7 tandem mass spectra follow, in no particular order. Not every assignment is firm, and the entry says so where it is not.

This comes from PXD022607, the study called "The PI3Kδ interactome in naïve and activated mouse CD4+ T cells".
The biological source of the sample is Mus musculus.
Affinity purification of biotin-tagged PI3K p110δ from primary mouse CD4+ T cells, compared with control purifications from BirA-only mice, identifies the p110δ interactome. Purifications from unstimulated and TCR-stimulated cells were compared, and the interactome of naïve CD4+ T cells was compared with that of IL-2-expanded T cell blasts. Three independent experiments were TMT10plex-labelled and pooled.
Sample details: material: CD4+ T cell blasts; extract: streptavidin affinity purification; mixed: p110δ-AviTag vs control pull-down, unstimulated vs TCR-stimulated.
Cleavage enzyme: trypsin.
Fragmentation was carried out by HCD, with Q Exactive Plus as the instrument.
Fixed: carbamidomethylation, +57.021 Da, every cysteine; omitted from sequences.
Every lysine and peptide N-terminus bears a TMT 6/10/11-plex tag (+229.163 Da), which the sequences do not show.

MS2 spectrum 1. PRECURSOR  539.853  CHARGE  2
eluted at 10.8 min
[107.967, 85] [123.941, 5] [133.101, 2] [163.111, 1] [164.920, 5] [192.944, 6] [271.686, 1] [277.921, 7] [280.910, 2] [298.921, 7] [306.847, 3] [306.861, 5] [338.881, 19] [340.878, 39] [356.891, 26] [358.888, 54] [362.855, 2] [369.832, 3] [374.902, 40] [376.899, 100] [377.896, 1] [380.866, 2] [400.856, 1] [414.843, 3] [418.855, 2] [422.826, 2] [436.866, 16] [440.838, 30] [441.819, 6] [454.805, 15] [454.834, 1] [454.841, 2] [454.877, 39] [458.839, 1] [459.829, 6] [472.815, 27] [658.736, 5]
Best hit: unidentified
Observed mass: 1077.691 Da

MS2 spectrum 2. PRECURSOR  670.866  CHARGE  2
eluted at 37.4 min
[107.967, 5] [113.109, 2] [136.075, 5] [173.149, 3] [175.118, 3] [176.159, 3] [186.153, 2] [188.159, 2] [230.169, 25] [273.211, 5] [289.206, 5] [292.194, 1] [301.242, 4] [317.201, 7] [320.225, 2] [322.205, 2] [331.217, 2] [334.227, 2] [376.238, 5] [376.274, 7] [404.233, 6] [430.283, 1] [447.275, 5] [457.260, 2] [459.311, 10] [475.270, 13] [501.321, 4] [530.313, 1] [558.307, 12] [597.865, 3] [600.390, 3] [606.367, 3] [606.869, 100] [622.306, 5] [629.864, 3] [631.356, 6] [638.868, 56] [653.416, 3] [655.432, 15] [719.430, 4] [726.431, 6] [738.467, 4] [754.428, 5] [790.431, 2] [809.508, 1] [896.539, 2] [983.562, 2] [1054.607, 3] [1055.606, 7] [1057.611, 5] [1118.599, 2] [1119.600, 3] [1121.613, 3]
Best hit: SSAM(ox)PVM(ox)K
Confidence in the match: 70%
Other possibilities: -
Observed mass: 1339.717 Da
Ions assigned:
mz,ion
376.274,y(1)
719.430,y(4)
317.201,b(1)
404.233,b(2)
475.270,b(3)
622.306,b(4)
459.311,y(2)-CH4SO
655.432,y(4)-CH4SO
457.260,b(3)-H2O
558.307,b(4)-CH4SO
754.428,b(6)-CH4SO
289.206,a(1)
376.238,a(2)
447.275,a(3)
638.868,precursor-CH4SO^2
230.169,tag ion

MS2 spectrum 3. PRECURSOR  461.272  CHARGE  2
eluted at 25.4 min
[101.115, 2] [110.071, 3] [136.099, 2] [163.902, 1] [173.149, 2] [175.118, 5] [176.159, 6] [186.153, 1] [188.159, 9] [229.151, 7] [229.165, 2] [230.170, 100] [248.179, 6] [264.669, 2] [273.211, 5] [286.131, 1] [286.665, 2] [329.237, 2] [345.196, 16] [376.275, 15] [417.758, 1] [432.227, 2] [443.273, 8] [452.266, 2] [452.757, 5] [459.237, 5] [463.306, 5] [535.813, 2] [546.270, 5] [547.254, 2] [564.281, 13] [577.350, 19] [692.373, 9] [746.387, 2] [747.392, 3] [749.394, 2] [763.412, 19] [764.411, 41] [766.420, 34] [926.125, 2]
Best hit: none found
Observed mass: 920.529 Da

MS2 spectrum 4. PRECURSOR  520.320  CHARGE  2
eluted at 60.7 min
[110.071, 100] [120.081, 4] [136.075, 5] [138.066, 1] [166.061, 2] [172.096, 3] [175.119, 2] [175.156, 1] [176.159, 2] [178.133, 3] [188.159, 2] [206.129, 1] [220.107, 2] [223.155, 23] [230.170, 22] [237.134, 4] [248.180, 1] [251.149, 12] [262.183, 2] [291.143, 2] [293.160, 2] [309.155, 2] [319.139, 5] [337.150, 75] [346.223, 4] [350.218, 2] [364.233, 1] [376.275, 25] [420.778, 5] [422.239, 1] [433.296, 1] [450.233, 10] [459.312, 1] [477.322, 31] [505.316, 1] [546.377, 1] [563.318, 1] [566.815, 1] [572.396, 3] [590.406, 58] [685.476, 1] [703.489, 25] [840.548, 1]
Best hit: not identified
Observed mass: 1038.625 Da

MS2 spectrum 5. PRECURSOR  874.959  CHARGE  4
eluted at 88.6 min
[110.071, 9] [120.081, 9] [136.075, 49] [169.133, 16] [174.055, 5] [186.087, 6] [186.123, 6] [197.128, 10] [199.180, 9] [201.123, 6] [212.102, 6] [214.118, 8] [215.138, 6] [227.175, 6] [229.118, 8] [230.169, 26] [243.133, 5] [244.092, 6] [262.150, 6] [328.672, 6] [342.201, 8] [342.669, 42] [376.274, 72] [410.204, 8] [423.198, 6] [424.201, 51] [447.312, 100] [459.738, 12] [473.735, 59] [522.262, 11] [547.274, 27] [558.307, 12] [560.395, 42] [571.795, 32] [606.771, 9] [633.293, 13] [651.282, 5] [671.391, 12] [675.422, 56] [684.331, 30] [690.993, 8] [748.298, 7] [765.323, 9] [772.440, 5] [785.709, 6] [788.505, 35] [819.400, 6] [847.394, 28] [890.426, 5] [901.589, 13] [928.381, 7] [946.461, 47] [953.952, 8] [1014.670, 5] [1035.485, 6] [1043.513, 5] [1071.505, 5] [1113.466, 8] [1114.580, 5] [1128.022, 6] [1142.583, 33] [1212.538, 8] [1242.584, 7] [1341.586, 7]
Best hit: MADHYVPVPGGPNNNNYANVELILDIAK
Confidence in the match: 99%
Other possibilities: -
Monoisotopic mass: 3495.8226 Da; Bond coverage: 16 of 27; Observed mass: 3495.807 Da; Order not shown by the fragments: M1-D3, P9-N16, A18-N19, V20-E21
Ions assigned:
mz,ion
376.274,y(1)
447.312,y(2)
560.395,y(3)
675.422,y(4)
788.505,y(5)
901.589,y(6)
1014.670,y(7)
547.274,b(3)
684.331,b(4)
342.669,b(4)^2
847.394,b(5)
424.201,b(5)^2
946.461,b(6)
473.735,b(6)^2
1043.513,b(7)
522.262,b(7)^2
1142.583,b(8)
571.795,b(8)^2
953.952,b(16)^2
1035.485,b(17)^2
1128.022,b(19)^2
819.400,a(5)
169.133,internal VP-CO
186.087,internal AN
186.123,internal NV-CO
197.128,internal VP
199.180,internal LI-CO
201.123,internal VE-CO
212.102,internal PN
214.118,internal NV
215.138,internal EL-CO
227.175,internal LI
229.118,internal VE
243.133,internal EL
342.201,internal VEL
423.198,internal PGGPN
110.071,imm(H)
136.075,imm(Y)
230.169,tag ion

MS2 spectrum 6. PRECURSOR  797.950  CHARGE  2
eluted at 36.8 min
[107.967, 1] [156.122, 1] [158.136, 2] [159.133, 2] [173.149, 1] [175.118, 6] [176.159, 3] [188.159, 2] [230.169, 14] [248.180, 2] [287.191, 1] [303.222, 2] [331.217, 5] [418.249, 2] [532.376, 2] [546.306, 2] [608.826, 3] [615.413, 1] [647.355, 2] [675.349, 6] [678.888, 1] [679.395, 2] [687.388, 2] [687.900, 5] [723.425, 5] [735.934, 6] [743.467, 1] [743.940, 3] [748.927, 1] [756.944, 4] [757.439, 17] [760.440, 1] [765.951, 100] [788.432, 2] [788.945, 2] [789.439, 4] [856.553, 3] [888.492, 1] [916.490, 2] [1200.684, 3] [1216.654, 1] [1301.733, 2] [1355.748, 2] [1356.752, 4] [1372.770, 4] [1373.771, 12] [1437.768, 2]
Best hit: TSQEIQM(ox)KR
Confidence in the match: 45%
Other possibilities: TSQELQM(ox)KR, 45%
Leucine and isoleucine cannot be told apart here.
Observed mass: 1593.885 Da
Ions assigned under the best match:
mz,ion
175.118,y(1)
532.376,y(2)
331.217,b(1)
418.249,b(2)
546.306,b(3)
675.349,b(4)
788.432,b(5)
916.490,b(6)
615.413,y(3)-CH4SO
743.467,y(4)-CH4SO
856.553,y(5)-CH4SO
1200.684,y(8)-CH4SO
303.222,a(1)
647.355,a(4)
760.440,a(5)
888.492,a(6)
765.951,precursor-CH4SO^2
788.945,precursor-H2O^2
789.439,precursor-NH3^2
230.169,tag ion

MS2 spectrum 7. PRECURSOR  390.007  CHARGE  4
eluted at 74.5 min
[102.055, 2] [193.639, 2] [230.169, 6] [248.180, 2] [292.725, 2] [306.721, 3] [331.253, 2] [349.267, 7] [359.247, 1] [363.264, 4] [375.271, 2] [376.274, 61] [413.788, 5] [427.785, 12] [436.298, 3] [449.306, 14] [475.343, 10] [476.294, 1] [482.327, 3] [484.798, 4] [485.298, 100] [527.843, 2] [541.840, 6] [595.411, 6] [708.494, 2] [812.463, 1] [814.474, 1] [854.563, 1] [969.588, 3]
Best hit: RLLLEDLVK
Confidence in the match: 99%
Other possibilities: -
Monoisotopic mass: 1556.0067 Da; Bond coverage: 7 of 8; Observed mass: 1555.999 Da; Order not shown by the fragments: none
Ions assigned:
mz,ion
376.274,y(1)
475.343,y(2)
193.639,b(1)^2
306.721,b(3)^2
363.264,b(4)^2
854.563,b(5)
427.785,b(5)^2
969.588,b(6)
485.298,b(6)^2
541.840,b(7)^2
359.247,y(1)-NH3
482.327,b(2)-NH3
595.411,b(3)-NH3
708.494,b(4)-NH3
476.294,b(6)-H2O^2
102.055,imm(E)
230.169,tag ion